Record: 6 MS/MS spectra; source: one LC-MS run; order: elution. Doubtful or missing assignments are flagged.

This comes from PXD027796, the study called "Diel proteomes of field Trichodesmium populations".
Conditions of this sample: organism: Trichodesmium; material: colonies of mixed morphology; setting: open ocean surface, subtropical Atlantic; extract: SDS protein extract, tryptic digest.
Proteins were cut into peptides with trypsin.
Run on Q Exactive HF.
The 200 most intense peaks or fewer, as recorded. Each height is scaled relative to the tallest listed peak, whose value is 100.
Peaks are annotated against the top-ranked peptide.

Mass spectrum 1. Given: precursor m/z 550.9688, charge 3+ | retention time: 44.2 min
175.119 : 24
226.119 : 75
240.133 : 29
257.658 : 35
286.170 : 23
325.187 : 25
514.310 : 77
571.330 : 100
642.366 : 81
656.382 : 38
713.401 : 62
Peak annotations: y1 (175.119), y4 (514.310), y4++ (257.658), y5 (571.330), y5++ (286.170), y6 (642.366), y7 (713.401), b2-H2O (240.133), int PQ (226.119), int PQV (325.187)
Match: EKPQVGEVAAAGPGK[Carbamidomethyl]R
Match confidence: 40%
Alternative assignments: another sequence or form (60%)
Observed mass: 1649.885 Da

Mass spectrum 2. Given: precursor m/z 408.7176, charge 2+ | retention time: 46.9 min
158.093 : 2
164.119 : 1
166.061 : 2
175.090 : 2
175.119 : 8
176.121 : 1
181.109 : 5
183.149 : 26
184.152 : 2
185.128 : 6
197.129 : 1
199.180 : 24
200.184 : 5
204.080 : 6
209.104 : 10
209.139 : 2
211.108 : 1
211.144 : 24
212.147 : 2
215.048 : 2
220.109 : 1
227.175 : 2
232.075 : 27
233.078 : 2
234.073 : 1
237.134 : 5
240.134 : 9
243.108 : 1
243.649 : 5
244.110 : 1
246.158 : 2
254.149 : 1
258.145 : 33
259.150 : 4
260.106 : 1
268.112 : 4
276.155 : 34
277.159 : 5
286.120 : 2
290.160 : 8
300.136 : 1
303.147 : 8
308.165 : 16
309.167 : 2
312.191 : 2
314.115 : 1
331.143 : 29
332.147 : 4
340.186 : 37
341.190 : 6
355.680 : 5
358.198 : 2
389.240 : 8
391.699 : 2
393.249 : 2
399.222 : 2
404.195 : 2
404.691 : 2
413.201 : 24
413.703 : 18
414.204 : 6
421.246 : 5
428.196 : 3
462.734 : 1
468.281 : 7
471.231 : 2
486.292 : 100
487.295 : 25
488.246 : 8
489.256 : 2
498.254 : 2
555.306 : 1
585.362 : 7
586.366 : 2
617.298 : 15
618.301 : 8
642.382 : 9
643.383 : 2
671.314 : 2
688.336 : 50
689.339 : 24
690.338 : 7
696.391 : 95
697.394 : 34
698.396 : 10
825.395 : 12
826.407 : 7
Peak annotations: y2 (276.155), y3 (389.240), y4 (486.292), y4++ (243.649), y5 (585.362), y6 (642.382), b2 (232.075), b3 (331.143), b4 (428.196), y2-H2O (258.145), y4-H2O (468.281), a2 (204.080), a3 (303.147), int GVP (254.149), int PIE (340.186), b2 isotope (233.078), y2-H2O isotope (259.150), y2 isotope (277.159), b3 isotope (332.147), int PIE isotope (341.190), y4 isotope (487.295), y5 isotope (586.366), y6 isotope (643.383)
Match: C[Propionamide]GVPIEK
Match confidence: 90%
Alternative assignments: none
Theoretical neutral mass: 815.4211 Da; Mass error: -0.6 ppm; Intensity explained: 40%; Observed mass: 815.421 Da

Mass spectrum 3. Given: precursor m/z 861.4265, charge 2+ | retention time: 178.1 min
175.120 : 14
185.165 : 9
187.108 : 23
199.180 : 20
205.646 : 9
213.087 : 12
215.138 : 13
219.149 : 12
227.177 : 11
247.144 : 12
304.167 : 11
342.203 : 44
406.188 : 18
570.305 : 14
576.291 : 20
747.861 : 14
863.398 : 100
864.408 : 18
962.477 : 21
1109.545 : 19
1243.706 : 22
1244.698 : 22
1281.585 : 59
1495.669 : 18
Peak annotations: y1 (175.120), y3 (406.188), y5 (576.291), y8 (863.398), y9 (962.477), y10 (1109.545), y12 (1281.585), y14 (1495.669), b2 (227.177), b3 (342.203), a2 (199.180), int VS (187.108), int FV-CO (219.149), int FV (247.144), y8 isotope (864.408)
Match: LLDVGDFVSAEGIGC[Propionamide]R
Match confidence: 75%
Alternative assignments: another sequence or form (25%)
Observed mass: 1720.838 Da

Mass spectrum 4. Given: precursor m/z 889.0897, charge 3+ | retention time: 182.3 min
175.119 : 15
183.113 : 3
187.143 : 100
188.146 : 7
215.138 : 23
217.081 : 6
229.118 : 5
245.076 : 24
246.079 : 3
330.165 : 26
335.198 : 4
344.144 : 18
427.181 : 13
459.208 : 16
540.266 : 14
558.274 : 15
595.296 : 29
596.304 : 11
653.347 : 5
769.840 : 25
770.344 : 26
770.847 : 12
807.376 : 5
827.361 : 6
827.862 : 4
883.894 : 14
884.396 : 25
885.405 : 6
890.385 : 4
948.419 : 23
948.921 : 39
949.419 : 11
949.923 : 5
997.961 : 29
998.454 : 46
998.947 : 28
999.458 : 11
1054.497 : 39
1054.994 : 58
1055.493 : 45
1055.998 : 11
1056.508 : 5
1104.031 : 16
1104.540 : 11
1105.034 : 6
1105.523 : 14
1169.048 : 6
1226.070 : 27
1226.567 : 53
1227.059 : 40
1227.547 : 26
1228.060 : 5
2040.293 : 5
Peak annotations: y1 (175.119), y4 (595.296), y6 (807.376), y12++ (769.840), y13++ (827.361), y14++ (883.894), y15++ (948.419), y16++ (997.961), y17++ (1054.497), y18++ (1104.031), y20++ (1226.070), b2 (215.138), b3 (330.165), b4 (459.208), b5 (558.274), b5-H2O (540.266), b6-H2O (653.347), a2 (187.143), int SE (217.081), int ID (229.118), int DE (245.076), int DEV (344.144), a2 isotope (188.146), int DE isotope (246.079), y4 isotope (596.304), y12++ isotope (770.344), y12++ 2nd isotope (770.847), y13++ isotope (827.862), y14++ isotope (884.396), y15++ isotope (948.921), y15++ 2nd isotope (949.419), y15++ 3rd isotope (949.923), y16++ isotope (998.454), y16++ 2nd isotope (998.947), y16++ 3rd isotope (999.458), y17++ isotope (1054.994), y17++ 2nd isotope (1055.493), y17++ 3rd isotope (1055.998), y18++ isotope (1104.540), y18++ 2nd isotope (1105.034), y20++ isotope (1226.567), y20++ 2nd isotope (1227.059)
Match: TIDEVLVEIDAC[Carbamidomethyl]R[Methyl]SENPDC[Carbamidomethyl]FIR
Match confidence: 40%
Alternative assignments: TIDEVLVEIDAC[Carbamidomethyl]RSE[Methyl]NPDC[Carbamidomethyl]FIR (40%); another sequence or form (20%)
Observed mass: 2664.247 Da

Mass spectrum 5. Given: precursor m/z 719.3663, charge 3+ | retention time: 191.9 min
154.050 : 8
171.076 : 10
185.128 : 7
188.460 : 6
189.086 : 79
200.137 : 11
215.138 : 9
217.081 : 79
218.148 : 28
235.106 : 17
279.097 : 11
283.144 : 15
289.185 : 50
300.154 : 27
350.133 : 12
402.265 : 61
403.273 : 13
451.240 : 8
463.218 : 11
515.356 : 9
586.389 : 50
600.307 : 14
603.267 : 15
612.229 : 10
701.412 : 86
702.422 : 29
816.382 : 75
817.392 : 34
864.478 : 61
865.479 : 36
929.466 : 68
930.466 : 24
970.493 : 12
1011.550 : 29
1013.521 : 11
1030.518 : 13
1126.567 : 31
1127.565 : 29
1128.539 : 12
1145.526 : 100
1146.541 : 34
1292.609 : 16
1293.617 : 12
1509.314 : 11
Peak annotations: none made
Match: no peptide assigned
Observed mass: 2155.077 Da

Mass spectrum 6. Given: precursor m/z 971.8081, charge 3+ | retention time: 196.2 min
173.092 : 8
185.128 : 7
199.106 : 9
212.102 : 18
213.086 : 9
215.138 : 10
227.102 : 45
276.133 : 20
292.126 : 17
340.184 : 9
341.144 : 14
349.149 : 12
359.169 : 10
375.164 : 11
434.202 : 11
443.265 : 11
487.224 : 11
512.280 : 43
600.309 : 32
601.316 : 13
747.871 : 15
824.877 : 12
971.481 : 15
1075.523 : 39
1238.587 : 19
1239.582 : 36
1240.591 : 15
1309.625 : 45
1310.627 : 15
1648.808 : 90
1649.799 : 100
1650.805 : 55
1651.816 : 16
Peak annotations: y4 (512.280), y8 (1075.523), y9 (1238.587), y10 (1309.625), y13 (1648.808), b3 (276.133), int PEL (340.184), int GYQ (349.149), y10 isotope (1310.627), y13 isotope (1649.799), y13 2nd isotope (1650.805), y13 3rd isotope (1651.816)
Match: AGFETLVQAGYQPELAYFE[Methyl]C[Carbamidomethyl]LHEVK
Match confidence: 35%
Alternative assignments: another sequence or form (65%)
Observed mass: 2912.402 Da